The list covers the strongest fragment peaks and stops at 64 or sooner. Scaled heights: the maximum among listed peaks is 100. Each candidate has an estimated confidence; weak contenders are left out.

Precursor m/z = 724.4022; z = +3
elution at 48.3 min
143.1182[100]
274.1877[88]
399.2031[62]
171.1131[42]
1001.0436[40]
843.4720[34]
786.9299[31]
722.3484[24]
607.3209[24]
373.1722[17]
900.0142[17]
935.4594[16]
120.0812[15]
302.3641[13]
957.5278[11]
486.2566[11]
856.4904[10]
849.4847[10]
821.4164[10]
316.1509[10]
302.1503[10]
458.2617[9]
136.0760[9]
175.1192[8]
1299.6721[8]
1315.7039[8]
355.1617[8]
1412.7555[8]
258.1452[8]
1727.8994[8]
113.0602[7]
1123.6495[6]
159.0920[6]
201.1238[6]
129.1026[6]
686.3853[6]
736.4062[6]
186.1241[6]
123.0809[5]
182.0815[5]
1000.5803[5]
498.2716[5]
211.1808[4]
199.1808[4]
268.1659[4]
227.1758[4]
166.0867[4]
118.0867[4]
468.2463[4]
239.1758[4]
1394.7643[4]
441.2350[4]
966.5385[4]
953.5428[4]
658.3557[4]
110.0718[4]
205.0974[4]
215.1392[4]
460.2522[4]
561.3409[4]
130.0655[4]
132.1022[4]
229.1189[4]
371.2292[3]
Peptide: GISDLITRPGLINVDFADVR 99%
Modified residues: none; Theoretical neutral mass: 2170.1746 Da; Mass error: +4.7 ppm; Bonds covered: 16 of 19; From protein: Cell division protein FtsZ (ftsZ, A0A2S6EV62); Protein positions: 198-217
Matched peaks: {"y1": 175.1192, "y2": 274.1877, "y4": 460.2522, "y5": 607.3209, "y6": 722.3484, "y7": 821.4164, "y8": 935.4594, "y12": 1315.7039, "y12^2": 658.3557, "y13^2": 736.4062, "y14^2": 786.9299, "y15^2": 843.4720, "y16^2": 900.0142, "y17^2": 957.5278, "y18^2": 1001.0436, "b2": 171.1131, "b3": 258.1452, "b4": 373.1722, "b5": 486.2566, "b8": 856.4904, "b9": 953.5428, "b11": 1123.6495, "b4-H2O": 355.1617, "b5-H2O": 468.2463, "a2": 143.1182, "a5": 458.2617, "internal LI-CO": 199.1808, "internal IS": 201.1238, "internal IT": 215.1392, "internal LI": 227.1758, "internal DL": 229.1189, "internal PGL": 268.1659, "internal ISD": 316.1509, "imm F": 120.0812}

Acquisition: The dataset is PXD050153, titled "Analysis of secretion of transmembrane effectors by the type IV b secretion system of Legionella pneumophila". Source species: Legionella pneumophila. Enzymatic digestion was performed using trypsin. Note that the data were acquired on Q Exactive with HCD fragmentation.